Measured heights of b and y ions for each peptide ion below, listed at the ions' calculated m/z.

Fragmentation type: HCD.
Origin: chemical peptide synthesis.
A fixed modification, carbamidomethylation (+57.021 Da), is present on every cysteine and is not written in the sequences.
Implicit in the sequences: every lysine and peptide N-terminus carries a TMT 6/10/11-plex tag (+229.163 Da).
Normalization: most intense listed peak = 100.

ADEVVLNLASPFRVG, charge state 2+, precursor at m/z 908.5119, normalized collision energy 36
(175.108 2) = y2,
(301.207 34) = b1,
(331.209 6) = y3,
(416.234 100) = b2,
(478.277 2) = y4,
(545.277 80) = b3,
(575.330 28) = y5,
(644.345 75) = b4,
(662.362 20) = y6,
(733.399 18) = y7,
(743.414 79) = b5,
(821.462 45) = b13²⁺,
(846.483 14) = y8,
(856.498 42) = b6,
(870.996 5) = b14²⁺,
(960.526 26) = y9,
(970.541 45) = b7,
(1073.610 36) = y10,
(1083.625 23) = b8,
(1154.662 24) = b9,
(1172.679 35) = y11,
(1241.694 14) = b10,
(1271.747 24) = y12,
(1400.790 41) = y13,
(1515.817 20) = y14

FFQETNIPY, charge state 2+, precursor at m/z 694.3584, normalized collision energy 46
(182.081 7) = y1,
(279.134 100) = y2,
(377.239 97) = b1,
(524.307 92) = b2,
(652.366 78) = b3,
(781.408 74) = b4,
(882.456 23) = b5,
(996.499 23) = b6

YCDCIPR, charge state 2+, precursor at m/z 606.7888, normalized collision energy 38
(175.119 31) = y1,
(272.172 51) = y2,
(385.256 8) = y3,
(393.234 24) = b1,
(545.286 100) = y4,
(553.264 14) = b2,
(660.313 5) = y5,
(668.291 82) = b3,
(820.344 11) = y6,
(828.322 44) = b4,
(941.406 14) = b5

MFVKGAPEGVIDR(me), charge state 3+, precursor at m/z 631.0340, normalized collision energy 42
(189.135 100) = y1,
(304.162 4) = y2,
(361.211 26) = b1,
(400.219 3) = y7²⁺,
(417.246 4) = y3,
(482.806 8) = b4²⁺,
(508.279 23) = b2,
(511.317 18) = b5²⁺,
(546.836 31) = b6²⁺,
(573.336 21) = y5,
(642.877 9) = y10²⁺,
(659.883 11) = b8²⁺,
(688.394 28) = b9²⁺,
(692.411 7) = y11²⁺,
(702.378 4) = y6,
(737.928 10) = b10²⁺,
(765.946 13) = y12²⁺,
(799.431 20) = y7,
(851.984 6) = b12²⁺,
(870.468 4) = y8,
(927.489 16) = y9,
(964.605 1) = b4,
(1021.627 1) = b5,
(1092.664 2) = b6,
(1284.747 3) = y10,
(1375.781 2) = b9

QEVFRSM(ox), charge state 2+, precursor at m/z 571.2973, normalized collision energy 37
(166.053 13) = y1,
(253.085 17) = y2,
(328.165 17) = y5²⁺,
(358.229 25) = b1,
(445.258 55) = b5²⁺,
(487.271 78) = b2,
(488.774 19) = b6²⁺,
(586.340 100) = b3,
(655.323 10) = y5,
(733.408 68) = b4,
(784.366 10) = y6

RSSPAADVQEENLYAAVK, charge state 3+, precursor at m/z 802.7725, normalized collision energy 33
(364.716 2) = b5²⁺,
(376.276 58) = y1,
(386.271 2) = b1,
(400.235 4) = b6²⁺,
(457.748 88) = b7²⁺,
(473.303 1) = b2,
(475.344 44) = y2,
(507.283 16) = b8²⁺,
(546.381 60) = y3,
(560.335 4) = b3,
(571.312 35) = b9²⁺,
(617.418 79) = y4,
(635.833 37) = b10²⁺,
(700.354 46) = b11²⁺,
(728.425 2) = b5,
(757.376 100) = b12²⁺,
(780.482 56) = y5,
(799.462 3) = b6,
(813.918 43) = b13²⁺,
(893.566 9) = y6,
(895.450 15) = b14²⁺,
(914.489 17) = b7,
(930.968 9) = b15²⁺,
(966.487 4) = b16²⁺,
(967.507 1) = y16²⁺,
(1007.609 7) = y7,
(1013.558 6) = b8,
(1016.021 1) = b17²⁺,
(1136.651 3) = y8,
(1141.616 4) = b9,
(1265.694 3) = y9,
(1270.659 3) = b10,
(1399.702 2) = b11,
(1513.744 2) = b12

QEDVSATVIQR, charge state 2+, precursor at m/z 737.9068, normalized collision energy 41
(175.119 100) = y1,
(303.178 14) = y2,
(358.229 34) = b1,
(416.262 10) = y3,
(487.271 22) = b2,
(515.330 8) = y4,
(602.298 93) = b3,
(616.378 8) = y5,
(687.415 9) = y6,
(701.367 38) = b4,
(774.447 16) = y7,
(788.399 31) = b5,
(859.436 31) = b6,
(873.515 57) = y8,
(960.484 38) = b7,
(988.542 17) = y9,
(1059.552 13) = b8,
(1117.585 17) = y10,
(1172.636 3) = b9

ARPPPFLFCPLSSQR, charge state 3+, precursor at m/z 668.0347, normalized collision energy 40
(175.119 43) = y1,
(229.158 5) = b2²⁺,
(277.684 3) = b3²⁺,
(303.178 5) = y2,
(326.211 11) = b4²⁺,
(344.193 6) = y6²⁺,
(374.737 24) = b5²⁺,
(390.210 8) = y3,
(424.208 3) = y7²⁺,
(448.271 49) = b6²⁺,
(457.308 18) = b2,
(477.242 29) = y4,
(504.813 49) = b7²⁺,
(554.361 1) = b3,
(578.347 42) = b8²⁺,
(590.326 22) = y5,
(658.363 39) = b9²⁺,
(687.378 100) = y6,
(706.889 2) = b10²⁺,
(724.871 10) = y12²⁺,
(748.467 2) = b5,
(763.431 6) = b11²⁺,
(773.398 4) = y13²⁺,
(806.947 3) = b12²⁺,
(847.409 45) = y7,
(895.535 23) = b6,
(994.477 44) = y8,
(1008.619 17) = b7,
(1107.562 19) = y9,
(1155.688 9) = b8,
(1254.630 8) = y10,
(1315.718 5) = b9,
(1351.683 12) = y11,
(1448.735 5) = y12,
(1545.788 11) = y13

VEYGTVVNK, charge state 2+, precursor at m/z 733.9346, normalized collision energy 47
(329.239 77) = b1,
(376.276 71) = y1,
(458.281 100) = b2,
(490.319 37) = y2,
(589.387 24) = y3,
(621.345 25) = b3,
(678.366 40) = b4,
(688.456 7) = y4,
(779.414 36) = b5,
(846.525 9) = y6,
(878.482 11) = b6,
(977.551 6) = b7

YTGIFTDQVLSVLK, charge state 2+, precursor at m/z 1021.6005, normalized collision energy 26
(376.276 100) = y1,
(393.234 55) = b1,
(489.360 69) = y2,
(494.281 34) = b2,
(551.303 18) = b3,
(588.428 25) = y3,
(664.387 78) = b4,
(675.460 54) = y4,
(788.544 50) = y5,
(811.455 40) = b5,
(825.487 7) = y13²⁺,
(887.613 14) = y6,
(912.503 18) = b6,
(1015.671 85) = y7,
(1027.530 96) = b7,
(1130.698 17) = y8,
(1155.588 13) = b8,
(1231.746 22) = y9,
(1254.657 20) = b9,
(1367.741 15) = b10,
(1378.814 27) = y10,
(1553.841 5) = b12,
(1649.968 8) = y13,
(1666.925 6) = b13

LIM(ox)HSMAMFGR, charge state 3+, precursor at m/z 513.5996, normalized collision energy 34
(175.119 29) = y1,
(232.140 6) = y2,
(343.254 36) = b1,
(370.720 32) = b4²⁺,
(379.209 21) = y3,
(414.236 35) = b5²⁺,
(456.338 100) = b2,
(468.713 9) = y8²⁺,
(510.249 28) = y4,
(515.275 10) = b7²⁺,
(581.286 69) = y5,
(603.374 51) = b3,
(712.327 71) = y6,
(740.433 4) = b4,
(799.359 69) = y7,
(936.418 6) = y8